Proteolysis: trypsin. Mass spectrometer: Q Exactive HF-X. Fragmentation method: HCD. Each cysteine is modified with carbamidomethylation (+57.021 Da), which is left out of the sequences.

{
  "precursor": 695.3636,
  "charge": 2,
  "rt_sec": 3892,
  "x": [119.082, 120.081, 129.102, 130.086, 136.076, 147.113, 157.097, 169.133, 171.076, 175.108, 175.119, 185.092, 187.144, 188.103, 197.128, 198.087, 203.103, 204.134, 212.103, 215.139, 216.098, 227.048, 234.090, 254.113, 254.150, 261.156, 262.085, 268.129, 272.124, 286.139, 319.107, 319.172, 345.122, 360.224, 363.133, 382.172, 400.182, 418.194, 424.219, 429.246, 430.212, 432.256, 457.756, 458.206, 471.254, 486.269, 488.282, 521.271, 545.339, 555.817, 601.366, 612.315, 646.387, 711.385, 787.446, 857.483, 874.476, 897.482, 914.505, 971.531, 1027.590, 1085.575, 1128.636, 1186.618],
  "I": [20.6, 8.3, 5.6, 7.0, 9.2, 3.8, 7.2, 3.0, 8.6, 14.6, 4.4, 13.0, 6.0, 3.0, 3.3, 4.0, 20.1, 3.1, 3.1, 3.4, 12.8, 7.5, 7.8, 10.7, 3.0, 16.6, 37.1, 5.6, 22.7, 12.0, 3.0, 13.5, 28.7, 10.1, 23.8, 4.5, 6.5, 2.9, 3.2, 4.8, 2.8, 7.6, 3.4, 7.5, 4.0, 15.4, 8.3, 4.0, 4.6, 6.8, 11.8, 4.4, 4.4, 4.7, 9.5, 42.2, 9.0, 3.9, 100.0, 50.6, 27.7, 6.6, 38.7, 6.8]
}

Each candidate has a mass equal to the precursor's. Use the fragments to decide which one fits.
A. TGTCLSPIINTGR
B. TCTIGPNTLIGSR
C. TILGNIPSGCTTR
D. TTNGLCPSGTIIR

Option B.

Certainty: 99%
Assigned peaks:
| m/z | ion |
|---|---|
| 175.119 | y1 |
| 187.144 | int. TI-CO |
| 188.103 | int. NT-CO |
| 197.128 | int. TI-H2O |
| 198.087 | int. NT-H2O |
| 212.103 | int. PN |
| 215.139 | int. TI |
| 216.098 | int. NT |
| 234.090 | a2 |
| 262.085 | b2 |
| 319.172 | y3 |
| 345.122 | b3-H2O |
| 363.133 | b3 |
| 429.246 | y8²⁺ |
| 432.256 | y4 |
| 457.756 | y9²⁺ |
| 458.206 | b4-H2O |
| 545.339 | y5 |
| 555.817 | y11-H2O²⁺ |
| 646.387 | y6 |
| 857.483 | y8 |
| 897.482 | y9-NH3 |
| 914.505 | y9 |
| 1027.590 | y10 |
| 1128.636 | y11 |